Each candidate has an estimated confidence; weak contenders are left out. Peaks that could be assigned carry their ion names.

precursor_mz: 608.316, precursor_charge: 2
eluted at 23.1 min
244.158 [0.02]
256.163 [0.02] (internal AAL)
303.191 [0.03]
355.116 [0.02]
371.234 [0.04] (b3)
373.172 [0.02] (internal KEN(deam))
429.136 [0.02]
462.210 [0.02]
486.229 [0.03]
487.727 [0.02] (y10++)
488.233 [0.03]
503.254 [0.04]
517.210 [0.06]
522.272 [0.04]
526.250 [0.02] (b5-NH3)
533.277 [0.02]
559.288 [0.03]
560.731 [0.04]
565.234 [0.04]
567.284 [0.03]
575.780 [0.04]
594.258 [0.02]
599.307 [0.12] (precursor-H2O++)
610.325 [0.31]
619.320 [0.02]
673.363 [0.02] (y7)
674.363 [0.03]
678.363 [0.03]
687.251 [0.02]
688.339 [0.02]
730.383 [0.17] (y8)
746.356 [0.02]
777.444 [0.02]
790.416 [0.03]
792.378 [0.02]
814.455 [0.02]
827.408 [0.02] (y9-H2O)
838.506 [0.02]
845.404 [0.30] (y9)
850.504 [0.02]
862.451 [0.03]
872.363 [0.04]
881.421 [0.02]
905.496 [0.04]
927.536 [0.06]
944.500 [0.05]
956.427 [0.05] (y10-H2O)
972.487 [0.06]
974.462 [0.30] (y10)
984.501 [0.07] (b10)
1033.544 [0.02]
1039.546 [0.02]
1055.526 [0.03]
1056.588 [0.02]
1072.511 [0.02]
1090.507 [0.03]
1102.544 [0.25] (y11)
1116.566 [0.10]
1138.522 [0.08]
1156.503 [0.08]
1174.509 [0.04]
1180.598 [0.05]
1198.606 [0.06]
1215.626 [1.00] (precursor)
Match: IKEN(deam)GAAALDGR
Reliability: 99%
Modified residues: deamidation on N4; Elemental formula: C50H86N16O19; Share of listed intensity explained: 55%; Backbone bonds with an ion: 6 of 11; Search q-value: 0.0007; Precursor neutral mass: 1214.617 Da

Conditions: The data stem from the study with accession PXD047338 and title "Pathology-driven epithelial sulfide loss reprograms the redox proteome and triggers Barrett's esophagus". The material is from Homo sapiens. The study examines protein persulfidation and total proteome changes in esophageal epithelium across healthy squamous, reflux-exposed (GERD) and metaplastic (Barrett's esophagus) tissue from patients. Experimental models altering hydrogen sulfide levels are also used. Conditions of this sample: material: esophageal biopsy. Enzyme used for proteolysis: trypsin. The spectra were recorded on timsTOF Pro 2.